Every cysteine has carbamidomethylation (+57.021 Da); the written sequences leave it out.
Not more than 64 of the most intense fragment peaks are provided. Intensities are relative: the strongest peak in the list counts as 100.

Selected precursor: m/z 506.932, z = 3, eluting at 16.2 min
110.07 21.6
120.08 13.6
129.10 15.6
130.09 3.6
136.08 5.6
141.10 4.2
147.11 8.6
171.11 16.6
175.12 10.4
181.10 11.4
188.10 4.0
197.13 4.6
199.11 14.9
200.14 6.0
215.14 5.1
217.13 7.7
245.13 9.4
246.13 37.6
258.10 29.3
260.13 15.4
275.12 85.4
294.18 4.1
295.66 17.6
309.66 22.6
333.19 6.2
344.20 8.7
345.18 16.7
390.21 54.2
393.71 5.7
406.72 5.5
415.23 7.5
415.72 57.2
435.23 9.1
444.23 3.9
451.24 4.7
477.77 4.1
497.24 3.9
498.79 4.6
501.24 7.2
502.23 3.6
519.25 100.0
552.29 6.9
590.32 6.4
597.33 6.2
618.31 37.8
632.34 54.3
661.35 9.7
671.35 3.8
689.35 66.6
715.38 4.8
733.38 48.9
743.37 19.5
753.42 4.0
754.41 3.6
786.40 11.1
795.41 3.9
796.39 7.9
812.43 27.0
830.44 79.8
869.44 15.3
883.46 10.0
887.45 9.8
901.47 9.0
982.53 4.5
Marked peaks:
175.12 → y1
333.19 → y3
390.21 → y4
632.34 → y6
733.38 → y7
830.44 → y8
415.72 → y8++
901.47 → y9
451.24 → y9++
275.12 → b2
519.25 → b4
260.13 → b4++
618.31 → b5
309.66 → b5++
689.35 → b6
345.18 → b6++
786.40 → b7
393.71 → b7++
887.45 → b8
444.23 → b8++
715.38 → y7-H2O
812.43 → y8-H2O
406.72 → y8-H2O++
883.46 → y9-H2O
671.35 → b6-H2O
869.44 → b8-H2O
435.23 → b8-H2O++
982.53 → b9-H2O
590.32 → a5
661.35 → a6
171.11 → internal VA
181.10 → internal PT-H2O
197.13 → internal TL-H2O
199.11 → internal PT
215.14 → internal TL
217.13 → internal PF-CO
245.13 → internal PF
344.20 → internal PFV
415.23 → internal PFVA
110.07 → imm(H)
120.08 → imm(F)
Sequence: HHPFVAPTLEGGTR
Estimated confidence: firm
Also possible: none in contention
Modifications: none | Bond coverage: 9 of 13 | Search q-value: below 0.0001 | Measured neutral mass: 1517.774 Da | Stretches of unproven order: P3-F4, L9-E10, G12-T13

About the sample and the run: Sample from Scophthalmus maximus. Recorded for this sample: material: liver lipid droplets; time: 48 hours post-injection; treatment: PBS injection (control). Proteolytic enzyme: trypsin. The measurements used Q Exactive HF as the mass spectrometer and HCD for fragmentation.